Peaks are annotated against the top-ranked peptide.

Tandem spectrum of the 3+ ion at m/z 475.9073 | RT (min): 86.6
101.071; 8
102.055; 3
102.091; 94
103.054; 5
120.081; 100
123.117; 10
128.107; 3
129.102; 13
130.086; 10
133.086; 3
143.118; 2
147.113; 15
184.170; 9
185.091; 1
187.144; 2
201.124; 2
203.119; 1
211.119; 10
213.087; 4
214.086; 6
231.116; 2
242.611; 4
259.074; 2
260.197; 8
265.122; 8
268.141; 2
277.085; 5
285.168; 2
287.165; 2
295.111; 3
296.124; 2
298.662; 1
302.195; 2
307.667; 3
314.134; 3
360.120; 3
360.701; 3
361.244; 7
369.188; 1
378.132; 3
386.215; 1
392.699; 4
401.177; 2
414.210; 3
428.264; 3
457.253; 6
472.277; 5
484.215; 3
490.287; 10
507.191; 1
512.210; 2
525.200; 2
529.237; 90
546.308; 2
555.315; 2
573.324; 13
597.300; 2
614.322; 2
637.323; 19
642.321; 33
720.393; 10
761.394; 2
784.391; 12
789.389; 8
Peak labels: a1 = 101.071; imm(E) = 102.055; imm(F) = 120.081; y1-H2O = 129.102; y1-NH3 = 130.086; y1 = 147.113; internal M(+15.99)E-H2O = 259.074; y2 = 260.197; b4²⁺ = 265.122; b2-NH3 = 268.141; internal M(+15.99)E = 277.085; b2 = 285.168; internal FM(+15.99) = 295.111; internal M(+15.99)ET-H2O = 360.120; y6-CH4SO²⁺ = 360.701; y3 = 361.244; internal M(+15.99)ET = 378.132; a3 = 386.215; y6²⁺ = 392.699; internal RED = 401.177; b3 = 414.210; y4-H2O = 472.277; y4 = 490.287; b4-NH3 = 512.210; internal FM(+15.99)ET = 525.200; b4 = 529.237; y5-CH4SO = 573.324; a5 = 614.322; y5 = 637.323; b5 = 642.321; y6-CH4SO = 720.393; a6 = 761.394; y6 = 784.391; b6 = 789.389
Interpretation: (+57.02)-AREDIFM(+15.99)ETLK - 70%

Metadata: Material from Homo sapiens was analysed. Conditions of this sample: material: skin stratum corneum (tape strip); clinical group: normal skin. Digestion was done with trypsin. How were the spectra acquired? On Q Exactive, using HCD.